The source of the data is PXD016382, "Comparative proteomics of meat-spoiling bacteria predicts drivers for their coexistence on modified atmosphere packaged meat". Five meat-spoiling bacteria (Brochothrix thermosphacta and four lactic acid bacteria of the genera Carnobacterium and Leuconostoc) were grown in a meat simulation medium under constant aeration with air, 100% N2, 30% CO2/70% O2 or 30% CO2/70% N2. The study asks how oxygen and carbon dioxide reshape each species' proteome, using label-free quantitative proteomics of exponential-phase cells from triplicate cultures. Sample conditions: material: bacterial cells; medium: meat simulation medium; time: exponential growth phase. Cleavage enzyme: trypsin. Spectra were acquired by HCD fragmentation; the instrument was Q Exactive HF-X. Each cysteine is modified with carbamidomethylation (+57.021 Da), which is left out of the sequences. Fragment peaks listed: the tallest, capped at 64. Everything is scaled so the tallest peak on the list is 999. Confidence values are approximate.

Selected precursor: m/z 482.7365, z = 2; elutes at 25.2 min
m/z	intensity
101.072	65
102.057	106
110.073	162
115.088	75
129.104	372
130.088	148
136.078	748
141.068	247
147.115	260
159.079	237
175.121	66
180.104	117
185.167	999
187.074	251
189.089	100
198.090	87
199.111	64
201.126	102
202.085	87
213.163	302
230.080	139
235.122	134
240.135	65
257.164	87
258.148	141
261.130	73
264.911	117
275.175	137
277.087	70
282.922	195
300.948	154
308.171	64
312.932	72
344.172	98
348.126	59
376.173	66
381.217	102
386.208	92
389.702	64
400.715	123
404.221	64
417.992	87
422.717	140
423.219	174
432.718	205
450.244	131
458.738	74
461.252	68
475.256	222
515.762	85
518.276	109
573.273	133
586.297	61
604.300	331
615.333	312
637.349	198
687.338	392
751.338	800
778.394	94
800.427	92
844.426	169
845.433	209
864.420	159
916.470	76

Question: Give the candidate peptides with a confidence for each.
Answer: GEYPHYAK
Match probability: 98%

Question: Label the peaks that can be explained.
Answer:
* 102.06 = imm E
* 110.07 = imm H
* 129.10 = y1-H2O
* 130.09 = y1-NH3
* 136.08 = imm Y
* 147.12 = y1
* 159.08 = a2
* 187.07 = b2
* 201.13 = y2-NH3
* 308.17 = y5^2
* 381.22 = y3
* 389.70 = y6^2
* 518.28 = y4
* 615.33 = y5
* 778.39 = y6
Probable second peptide in the scan: VLM(+15.99)EAEQK [z=2] - b2 213.16, y2 275.18, y3 404.22, y4 475.26, y5 604.30, y6 751.34, y7 864.42